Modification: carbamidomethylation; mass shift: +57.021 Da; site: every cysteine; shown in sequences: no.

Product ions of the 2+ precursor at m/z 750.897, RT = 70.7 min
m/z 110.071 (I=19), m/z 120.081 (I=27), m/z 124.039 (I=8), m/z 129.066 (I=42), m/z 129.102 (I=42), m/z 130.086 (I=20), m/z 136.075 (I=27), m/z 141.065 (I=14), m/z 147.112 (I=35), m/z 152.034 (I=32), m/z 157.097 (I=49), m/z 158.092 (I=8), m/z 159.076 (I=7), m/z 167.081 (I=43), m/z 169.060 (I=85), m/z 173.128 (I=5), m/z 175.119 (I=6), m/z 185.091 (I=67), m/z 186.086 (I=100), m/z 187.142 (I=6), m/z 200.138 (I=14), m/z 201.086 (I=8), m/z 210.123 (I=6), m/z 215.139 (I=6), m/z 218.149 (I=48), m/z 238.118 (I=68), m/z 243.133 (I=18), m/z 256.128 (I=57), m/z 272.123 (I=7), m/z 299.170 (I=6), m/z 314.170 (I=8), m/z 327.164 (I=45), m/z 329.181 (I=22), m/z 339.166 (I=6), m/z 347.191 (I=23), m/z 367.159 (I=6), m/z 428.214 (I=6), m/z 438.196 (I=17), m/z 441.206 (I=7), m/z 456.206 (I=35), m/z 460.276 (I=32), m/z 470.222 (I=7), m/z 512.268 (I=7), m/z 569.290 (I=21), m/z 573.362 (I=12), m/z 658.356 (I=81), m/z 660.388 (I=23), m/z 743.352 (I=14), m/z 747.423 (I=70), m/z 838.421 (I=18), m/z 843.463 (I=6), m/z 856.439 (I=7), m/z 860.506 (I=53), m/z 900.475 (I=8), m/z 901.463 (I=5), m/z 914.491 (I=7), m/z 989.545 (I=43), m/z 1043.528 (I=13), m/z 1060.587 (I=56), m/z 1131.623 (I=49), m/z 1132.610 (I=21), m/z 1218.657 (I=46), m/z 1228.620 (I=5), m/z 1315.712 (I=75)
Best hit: GQPSAAELSSIIEAK
Confidence: 99%
Modified residues: none
Molecular formula: C64H109N17O24
Share of listed intensity explained: 80%
Backbone bonds with an ion: 13 of 14
Precursor neutral mass: 1499.779 Da
Residues the ladder does not order: G1-Q2
What each peak is: 129.102 y1-H2O, 130.086 y1-NH3, 141.065 int(SA-H2O), 147.112 y1, 157.097 int(PS-CO), 158.092 a2, 159.076 int(SA), 167.081 int(PS-H2O), 169.060 b2-NH3, 185.091 int(PS), 186.086 b2, 200.138 y2-H2O, 201.086 int(AE), 215.139 int(EL-CO), 218.149 y2, 238.118 int(PSA-H2O), 243.133 int(EL), 256.128 int(PSA), 272.123 int(AAE), 314.170 int(AEL), 327.164 int(PSAA), 329.181 y3-H2O, 347.191 y3, 441.206 b5, 456.206 int(PSAAE), 460.276 y4, 569.290 int(PSAAEL), 573.362 y5, 658.356 y13++, 660.388 y6, 747.423 y7, 860.506 y8, 989.545 y9, 1060.587 y10, 1131.623 y11, 1218.657 y12, 1315.712 y13

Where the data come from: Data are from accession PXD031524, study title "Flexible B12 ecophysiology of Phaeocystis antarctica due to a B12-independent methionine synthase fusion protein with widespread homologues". Biological source: Phaeocystis antarctica. For digestion, trypsin was used. Tandem mass spectra were obtained on Q Exactive.